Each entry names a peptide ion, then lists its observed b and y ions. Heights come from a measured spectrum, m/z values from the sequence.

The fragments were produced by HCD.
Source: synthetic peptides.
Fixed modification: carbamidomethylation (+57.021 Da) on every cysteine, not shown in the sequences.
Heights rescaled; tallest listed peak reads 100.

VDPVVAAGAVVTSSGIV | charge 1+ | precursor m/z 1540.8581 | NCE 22
510.29	2	b(5)+
581.33	5	b(6)+
652.37	12	b(7)+
662.37	4	y(7)+
709.39	6	b(8)+
761.44	3	y(8)+
780.43	50	b(9)+
832.48	3	y(9)+
879.49	100	b(10)+
889.50	10	y(10)+
960.54	12	y(11)+
978.56	88	b(11)+
1031.57	13	y(12)+
1079.61	35	b(12)+
1130.64	11	y(13)+
1166.64	13	b(13)+
1253.67	10	b(14)+
1310.70	18	b(15)+
1326.76	14	y(15)+
1423.78	82	b(16)+

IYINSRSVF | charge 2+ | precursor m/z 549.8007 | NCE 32
166.09	10	y(1)+
265.15	1	y(2)+
277.15	27	b(2)+
390.24	1	b(3)+
411.73	1	y(7)++
417.73	1	b(7)++
508.29	3	y(4)+
595.32	11	y(5)+
709.36	50	y(6)+
747.41	2	b(6)+
822.45	100	y(7)+
834.45	4	b(7)+
933.52	2	b(8)+
985.51	37	y(8)+

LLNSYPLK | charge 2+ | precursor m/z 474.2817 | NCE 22
147.11	51	y(1)+
227.18	15	b(2)+
260.20	100	y(2)+
607.34	12	y(5)+
688.37	69	b(6)+
801.45	25	b(7)+

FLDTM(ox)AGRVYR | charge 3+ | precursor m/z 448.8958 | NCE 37
175.12	100	y(1)+
261.16	19	b(2)+
325.69	12	y(5)++
338.18	18	y(2)+
361.21	43	y(6)++
434.73	4	y(7)++
437.25	26	y(3)+
485.25	48	y(8)++
542.76	41	y(9)++
599.31	21	y(10)++
650.37	3	y(5)+
721.41	4	y(6)+

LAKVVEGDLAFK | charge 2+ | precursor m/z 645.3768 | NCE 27
147.11	9	y(1)+
185.13	24	b(2)+
294.18	14	y(2)+
313.22	19	b(3)+
365.22	6	y(3)+
412.29	56	b(4)+
463.27	1	b(9)++
478.30	14	y(4)+
498.79	1	b(10)++
511.36	15	b(5)+
553.32	83	y(10)++
588.83	27	y(11)++
593.33	3	y(5)+
640.40	9	b(6)+
650.35	24	y(6)+
697.42	1	b(7)+
779.39	35	y(7)+
812.45	10	b(8)+
878.46	100	y(8)+
925.54	3	b(9)+
977.53	65	y(9)+
996.57	7	b(10)+
1105.63	10	y(10)+
1143.64	5	b(11)+
1176.66	2	y(11)+